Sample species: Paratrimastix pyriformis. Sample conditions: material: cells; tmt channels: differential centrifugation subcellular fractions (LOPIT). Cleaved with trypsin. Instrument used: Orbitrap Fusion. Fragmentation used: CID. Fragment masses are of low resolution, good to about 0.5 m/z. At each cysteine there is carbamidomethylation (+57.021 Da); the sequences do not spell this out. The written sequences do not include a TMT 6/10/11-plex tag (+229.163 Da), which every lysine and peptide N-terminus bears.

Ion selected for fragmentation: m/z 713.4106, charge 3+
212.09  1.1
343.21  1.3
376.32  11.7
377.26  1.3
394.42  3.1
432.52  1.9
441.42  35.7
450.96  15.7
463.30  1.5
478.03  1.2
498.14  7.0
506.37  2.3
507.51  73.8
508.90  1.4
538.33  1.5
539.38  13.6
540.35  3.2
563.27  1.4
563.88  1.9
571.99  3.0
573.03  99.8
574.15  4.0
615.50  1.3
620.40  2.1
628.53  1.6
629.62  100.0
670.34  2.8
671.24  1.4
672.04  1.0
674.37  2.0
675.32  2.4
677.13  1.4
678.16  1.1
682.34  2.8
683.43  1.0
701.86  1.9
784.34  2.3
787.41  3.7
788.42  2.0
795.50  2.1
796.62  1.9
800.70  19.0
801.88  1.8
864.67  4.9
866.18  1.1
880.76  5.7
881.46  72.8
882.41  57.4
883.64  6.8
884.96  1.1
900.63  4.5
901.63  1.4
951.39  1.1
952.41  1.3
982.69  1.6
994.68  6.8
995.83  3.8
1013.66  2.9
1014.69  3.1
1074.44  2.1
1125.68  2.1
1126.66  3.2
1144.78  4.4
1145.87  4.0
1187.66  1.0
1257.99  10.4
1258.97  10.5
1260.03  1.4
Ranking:
1) TASQGLLLMIPNMYK 99%
PTMs: only the fixed ones | Molecular formula: C91[13C]8H166N20[15N]2O25S2 | Theoretical neutral mass: 2137.2045 Da | Precursor mass error: +2.6 ppm | Share of listed intensity explained: 76% | Precursor neutral mass: 2137.210 Da | Stretches of unproven order: T1-G5
Peak labels: b10^2 at 629.62, b9^2 at 573.03, b8^2 at 507.51, y5 at 881.46, y5^2 at 441.42, b13^2 at 800.70, b7^2 at 450.96, y2 at 539.38, y1 at 376.32, b10 at 1257.99, y6 at 994.68, b7 at 900.63, b9 at 1144.78, y6 13C at 995.83, b6 at 787.41, b9-18 at 1126.66, y2 13C at 540.35, b8 at 1013.66, y3 at 670.34, y4 at 784.34, y7 at 1125.68, b6 13C at 788.42, b5 at 674.37, b7 13C at 901.63, y3 13C at 671.24, y1 13C at 377.26